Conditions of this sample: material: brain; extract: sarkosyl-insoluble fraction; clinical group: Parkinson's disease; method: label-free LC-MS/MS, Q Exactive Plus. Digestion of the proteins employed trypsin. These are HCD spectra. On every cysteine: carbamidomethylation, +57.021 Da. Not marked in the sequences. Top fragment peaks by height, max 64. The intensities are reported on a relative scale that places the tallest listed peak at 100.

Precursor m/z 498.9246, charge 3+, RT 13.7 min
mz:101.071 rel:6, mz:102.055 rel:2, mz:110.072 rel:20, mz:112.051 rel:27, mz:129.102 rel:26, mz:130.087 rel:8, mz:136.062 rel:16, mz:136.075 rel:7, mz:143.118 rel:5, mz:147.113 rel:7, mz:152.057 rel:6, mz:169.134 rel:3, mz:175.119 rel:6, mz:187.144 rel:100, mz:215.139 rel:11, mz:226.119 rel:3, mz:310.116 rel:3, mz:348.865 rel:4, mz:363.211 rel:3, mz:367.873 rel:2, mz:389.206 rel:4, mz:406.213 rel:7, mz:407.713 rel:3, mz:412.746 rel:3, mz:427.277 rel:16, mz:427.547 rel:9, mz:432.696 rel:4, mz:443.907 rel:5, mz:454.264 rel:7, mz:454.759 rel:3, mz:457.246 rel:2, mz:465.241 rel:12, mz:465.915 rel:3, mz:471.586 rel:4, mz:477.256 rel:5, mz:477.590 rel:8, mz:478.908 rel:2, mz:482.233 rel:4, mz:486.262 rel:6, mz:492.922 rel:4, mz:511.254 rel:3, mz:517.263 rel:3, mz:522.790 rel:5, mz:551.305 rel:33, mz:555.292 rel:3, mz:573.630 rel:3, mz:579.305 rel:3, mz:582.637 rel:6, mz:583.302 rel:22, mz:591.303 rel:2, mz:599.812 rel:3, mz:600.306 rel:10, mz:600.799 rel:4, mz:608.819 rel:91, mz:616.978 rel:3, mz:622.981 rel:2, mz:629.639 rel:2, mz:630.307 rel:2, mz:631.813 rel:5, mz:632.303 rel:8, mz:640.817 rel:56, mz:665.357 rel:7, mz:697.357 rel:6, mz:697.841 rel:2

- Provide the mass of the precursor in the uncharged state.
  1493.752 Da, the result of (m/z minus 1.00728) times 3.

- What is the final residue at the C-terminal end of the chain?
  R, that is, arginine.

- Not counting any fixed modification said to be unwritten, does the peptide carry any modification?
  Yes. What should be reported: oxidation on M6.

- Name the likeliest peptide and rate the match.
  TLDGHM(+15.99)VVRSHAR [99%]

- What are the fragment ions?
  175.119 -> y(1) | 363.211 -> y(6)(2+) | 412.746 -> y(7)(2+) | 486.262 -> y(8)(2+) | 583.302 -> y(10)(2+) | 389.206 -> y(10)(3+) | 640.817 -> y(11)(2+) | 427.547 -> y(11)(3+) | 697.357 -> y(12)(2+) | 465.241 -> y(12)(3+) | 215.139 -> b(2) | 454.264 -> y(8)-64(2+) | 477.256 -> y(8)-18(2+) | 551.305 -> y(10)-64(2+) | 608.819 -> y(11)-64(2+) | 631.813 -> y(11)-18(2+) | 632.303 -> y(11)-17(2+) | 665.357 -> y(12)-64(2+) | 187.144 -> a(2) | 477.590 -> p-64(3+) | 492.922 -> p-18(3+) | 310.116 -> internal-DGH | 110.072 -> H immonium